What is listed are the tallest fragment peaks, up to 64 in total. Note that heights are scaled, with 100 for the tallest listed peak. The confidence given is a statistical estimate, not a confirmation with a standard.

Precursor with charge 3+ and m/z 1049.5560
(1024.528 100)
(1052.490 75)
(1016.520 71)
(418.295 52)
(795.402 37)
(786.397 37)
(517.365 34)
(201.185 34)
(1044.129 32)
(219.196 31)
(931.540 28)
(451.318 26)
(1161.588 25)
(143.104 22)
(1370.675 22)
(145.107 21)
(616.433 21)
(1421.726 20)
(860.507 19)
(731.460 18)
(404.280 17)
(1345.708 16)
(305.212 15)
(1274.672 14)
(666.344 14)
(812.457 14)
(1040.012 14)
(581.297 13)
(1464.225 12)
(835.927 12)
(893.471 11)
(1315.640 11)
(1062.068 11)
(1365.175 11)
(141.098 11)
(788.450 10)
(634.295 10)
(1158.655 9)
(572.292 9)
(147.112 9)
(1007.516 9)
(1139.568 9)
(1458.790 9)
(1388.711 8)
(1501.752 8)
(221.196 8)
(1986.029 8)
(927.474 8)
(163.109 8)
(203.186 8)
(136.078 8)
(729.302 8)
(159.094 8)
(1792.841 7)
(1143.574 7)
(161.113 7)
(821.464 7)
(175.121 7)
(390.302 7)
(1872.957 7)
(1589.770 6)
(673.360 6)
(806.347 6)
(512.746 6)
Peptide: [+304.2054]-LVVDEAINDDNSVIALHPDTMEK[+304.2054]
Estimated confidence: 0.99
Chemical formula: C122[13C]14H224N34[15N]2O46S | Error: +1.1 ppm | Matched intensity: 42% | Bonds covered: 15 of 22 | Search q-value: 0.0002 | Protein: Putative vesicle-fusing ATPase (Lalb_Chr21g0315001, A0A6A5LJY4) | Measured neutral mass: 3145.646 Da | Order not shown by the fragments: I7-D10, N11-V13, T20-E22
What each peak is:
ion	m/z
y6	1024.528
b1	418.295
b2	517.365
b6	931.540
y1	451.318
y7	1161.588
b3	616.433
b5	860.507
b4	731.460
y9	1345.708
intact tag	305.212
y8	1274.672
y4	812.457
y7^2+	581.297
y21^2+	1315.640
b17^2+	1062.068
y22^2+	1365.175
y7-18^2+	572.292
y10	1458.790
b10	1388.711
y5	927.474
y7-18	1143.574
a1	390.302
y9^2+	673.360

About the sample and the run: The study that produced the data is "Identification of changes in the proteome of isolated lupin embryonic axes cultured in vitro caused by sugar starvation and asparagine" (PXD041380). The study's record names Lupinus albus and Lupinus mutabilis. The digestion used trypsin. Measured on Q Exactive.